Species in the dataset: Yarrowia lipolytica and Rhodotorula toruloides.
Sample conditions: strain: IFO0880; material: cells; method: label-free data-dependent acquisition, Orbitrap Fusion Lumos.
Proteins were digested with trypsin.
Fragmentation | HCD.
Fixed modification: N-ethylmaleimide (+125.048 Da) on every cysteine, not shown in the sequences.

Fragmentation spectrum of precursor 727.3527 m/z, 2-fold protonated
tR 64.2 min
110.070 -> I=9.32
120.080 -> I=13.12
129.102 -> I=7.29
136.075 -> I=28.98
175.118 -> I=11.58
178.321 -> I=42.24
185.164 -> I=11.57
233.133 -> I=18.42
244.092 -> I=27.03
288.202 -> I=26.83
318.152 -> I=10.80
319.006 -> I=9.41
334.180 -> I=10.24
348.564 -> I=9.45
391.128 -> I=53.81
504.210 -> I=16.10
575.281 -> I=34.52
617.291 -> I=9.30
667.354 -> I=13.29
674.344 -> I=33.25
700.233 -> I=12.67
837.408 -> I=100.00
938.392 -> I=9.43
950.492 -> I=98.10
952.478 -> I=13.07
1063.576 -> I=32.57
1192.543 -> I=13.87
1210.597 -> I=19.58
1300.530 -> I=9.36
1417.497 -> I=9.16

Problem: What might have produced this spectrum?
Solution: DQM[+15.9949]ILYVGDDLR
Posterior probability: 0.99

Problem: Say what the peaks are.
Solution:
m/z 136.075: imm. Y
m/z 175.118: y1
m/z 244.092: b2
m/z 288.202: y2
m/z 391.128: b3
m/z 504.210: b4
m/z 575.281: y5
m/z 617.291: b5
m/z 674.344: y6
m/z 837.408: y7
m/z 950.492: y8
m/z 1063.576: y9

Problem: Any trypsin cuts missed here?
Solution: No missed sites.